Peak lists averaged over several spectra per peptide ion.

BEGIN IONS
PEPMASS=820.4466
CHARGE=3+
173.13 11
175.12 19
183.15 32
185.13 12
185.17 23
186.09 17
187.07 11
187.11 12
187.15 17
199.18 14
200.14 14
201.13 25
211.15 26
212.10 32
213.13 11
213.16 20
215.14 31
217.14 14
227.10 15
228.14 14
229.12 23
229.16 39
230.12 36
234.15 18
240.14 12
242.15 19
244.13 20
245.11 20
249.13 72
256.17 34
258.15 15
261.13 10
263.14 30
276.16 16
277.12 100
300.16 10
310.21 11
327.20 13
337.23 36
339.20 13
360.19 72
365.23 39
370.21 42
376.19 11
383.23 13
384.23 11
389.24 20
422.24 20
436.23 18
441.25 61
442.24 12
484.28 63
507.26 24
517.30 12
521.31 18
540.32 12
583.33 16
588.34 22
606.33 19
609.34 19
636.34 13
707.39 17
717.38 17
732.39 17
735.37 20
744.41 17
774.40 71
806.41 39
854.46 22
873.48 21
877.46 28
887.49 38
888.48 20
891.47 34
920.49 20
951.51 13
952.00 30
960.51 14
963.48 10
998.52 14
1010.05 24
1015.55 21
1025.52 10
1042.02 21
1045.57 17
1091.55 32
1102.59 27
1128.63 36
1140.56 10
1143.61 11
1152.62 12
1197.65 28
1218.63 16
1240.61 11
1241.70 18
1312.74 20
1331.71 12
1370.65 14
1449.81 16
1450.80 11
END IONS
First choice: [+43.0058]-LVNAVQQDVHAILQLGEAQIEK
Match confidence: secure
Molecular formula: C107H179N31O35
Theoretical neutral mass: 2458.3180 Da
Bonds covered: 16 of 21
From protein: RNA polymerase-associated protein RapA (rapA, P60240)
Location: 876-897
Peak assignments:
b2 256.17
y2-H2O 258.15
y2 276.16
int(LGE) 300.16
b3 370.21
int(VNAV) 384.23
y3 389.24
b4 441.25
b4 isotope 442.24
y4 517.30
b5 540.32
y5 588.34
y6 717.38
y7 774.40
y8 887.49
y8 isotope 888.48
y17-H2O++ 951.51
y17-NH3++ 952.00
y17++ 960.51
y9-NH3 998.52
y18++ 1010.05
y9 1015.55
y19++ 1045.57
y20++ 1102.59
y10 1128.63
y21-NH3++ 1143.61
b11 1218.63
y12 1312.74
b12 1331.71
y13 1449.81
y13 isotope 1450.80

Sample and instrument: The analysed material came from Escherichia coli. Note that fragmentation was by HCD.